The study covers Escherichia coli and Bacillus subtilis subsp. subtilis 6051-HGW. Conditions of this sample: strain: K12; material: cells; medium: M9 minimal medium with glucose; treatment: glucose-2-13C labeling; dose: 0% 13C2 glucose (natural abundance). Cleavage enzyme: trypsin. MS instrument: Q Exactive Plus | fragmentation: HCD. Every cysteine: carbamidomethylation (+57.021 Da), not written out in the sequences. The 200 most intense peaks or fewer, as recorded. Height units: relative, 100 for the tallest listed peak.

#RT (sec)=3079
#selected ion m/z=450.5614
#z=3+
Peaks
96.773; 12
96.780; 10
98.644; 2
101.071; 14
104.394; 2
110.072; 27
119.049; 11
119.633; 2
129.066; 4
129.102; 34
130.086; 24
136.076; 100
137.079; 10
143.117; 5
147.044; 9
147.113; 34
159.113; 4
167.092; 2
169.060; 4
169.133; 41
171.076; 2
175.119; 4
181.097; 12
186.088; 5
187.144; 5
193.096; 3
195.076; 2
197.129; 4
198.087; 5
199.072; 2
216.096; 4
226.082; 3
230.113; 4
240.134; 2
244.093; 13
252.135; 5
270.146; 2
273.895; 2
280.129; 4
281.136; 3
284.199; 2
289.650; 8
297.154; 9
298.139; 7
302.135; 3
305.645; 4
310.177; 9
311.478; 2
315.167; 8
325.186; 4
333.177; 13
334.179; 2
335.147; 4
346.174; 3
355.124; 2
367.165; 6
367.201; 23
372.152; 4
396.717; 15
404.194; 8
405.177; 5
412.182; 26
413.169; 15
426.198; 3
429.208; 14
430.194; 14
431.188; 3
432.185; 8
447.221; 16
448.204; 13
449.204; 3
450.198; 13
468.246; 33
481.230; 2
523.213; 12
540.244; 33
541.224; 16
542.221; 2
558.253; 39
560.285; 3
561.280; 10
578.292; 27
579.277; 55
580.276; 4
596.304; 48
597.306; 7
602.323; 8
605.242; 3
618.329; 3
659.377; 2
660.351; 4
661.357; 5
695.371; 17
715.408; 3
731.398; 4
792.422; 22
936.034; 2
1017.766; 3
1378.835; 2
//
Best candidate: QSVDQPVQTGYK
Confidence in the match: 99%
Molecular formula: C58H92N16O21
Monoisotopic mass: 1348.6623 Da
Mass error: +0.1 ppm
Cleavages seen: 10 of 11
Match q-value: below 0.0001
From protein: ATP synthase subunit alpha (atpA, P0ABB2)
Location: 140-151
Taxon: Escherichia coli
Measured neutral mass: 1348.662 Da
Peak labels: 147.113 (y1+ +K), 310.177 (y2+ +Y), 367.201 (y3+ +G), 468.246 (y4+ +T), 596.304 (y5+ +Q), 695.371 (y6+ +V), 792.422 (y7+ +P), 396.717 (y7++), 216.096 (b2+ +QS), 315.167 (b3+ +V), 430.194 (b4+ +D), 558.253 (b5+ +Q), 129.102 (y1-H2O+), 130.086 (y1-NH3+), 578.292 (y5-H2O+), 579.277 (y5-NH3+), 289.650 (y5-H2O++), 198.087 (b2-H2O+), 199.072 (b2-NH3+), 297.154 (b3-H2O+), 298.139 (b3-NH3+), 412.182 (b4-H2O+), 413.169 (b4-NH3+), 540.244 (b5-H2O+), 541.224 (b5-NH3+), 101.071 (a1+), 169.133 (internal PV-CO), 197.129 (internal PV), 230.113 (internal QT), 244.093 (internal DQ), 302.135 (internal SVD), 325.186 (internal QPV), 450.198 (internal QTGY), 136.076 (immonium Y), 137.079 (immonium Y iso1), 580.276 (y5-NH3+ iso1), 597.306 (y5+ iso1)